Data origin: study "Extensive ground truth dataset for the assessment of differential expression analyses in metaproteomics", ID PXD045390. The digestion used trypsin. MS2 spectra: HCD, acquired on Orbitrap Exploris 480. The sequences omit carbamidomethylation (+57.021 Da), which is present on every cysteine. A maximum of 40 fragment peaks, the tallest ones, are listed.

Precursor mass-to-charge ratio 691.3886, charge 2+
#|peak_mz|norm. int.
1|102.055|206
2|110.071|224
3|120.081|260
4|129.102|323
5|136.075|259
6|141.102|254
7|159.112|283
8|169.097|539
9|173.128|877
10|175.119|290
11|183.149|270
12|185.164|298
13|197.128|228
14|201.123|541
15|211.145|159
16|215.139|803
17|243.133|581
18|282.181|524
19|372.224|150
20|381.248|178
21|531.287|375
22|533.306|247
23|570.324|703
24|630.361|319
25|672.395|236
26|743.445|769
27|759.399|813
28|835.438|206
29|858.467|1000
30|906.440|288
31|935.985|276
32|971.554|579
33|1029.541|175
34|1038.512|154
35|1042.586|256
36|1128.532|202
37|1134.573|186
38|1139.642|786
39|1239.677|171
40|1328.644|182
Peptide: IEPALVEVGLADR
Confidence: confident
Chemical formula: C61H104N16O20; Calculated mass: 1380.7613 Da; Precursor mass error: +1.0 ppm; Cleavages seen: 8 of 12; Measured neutral mass: 1380.763 Da
Peak assignments:
imm(E): 102.055
internal-PA-28: 141.102
internal-PA: 169.097
y1: 175.119
a2: 215.139
b2: 243.133
internal-PAL: 282.181
internal-PALV: 381.248
y5: 531.287
y11^2: 570.324
y6: 630.361
y7: 759.399
y8: 858.467
y9: 971.554
y10: 1042.586
y11: 1139.642
Apparently also in the isolation window: GVIHQNSVPIDELPDSLIK (3+, m/z 692.04): y6 672.395, b8 835.438, y9 1029.541, y11 1239.677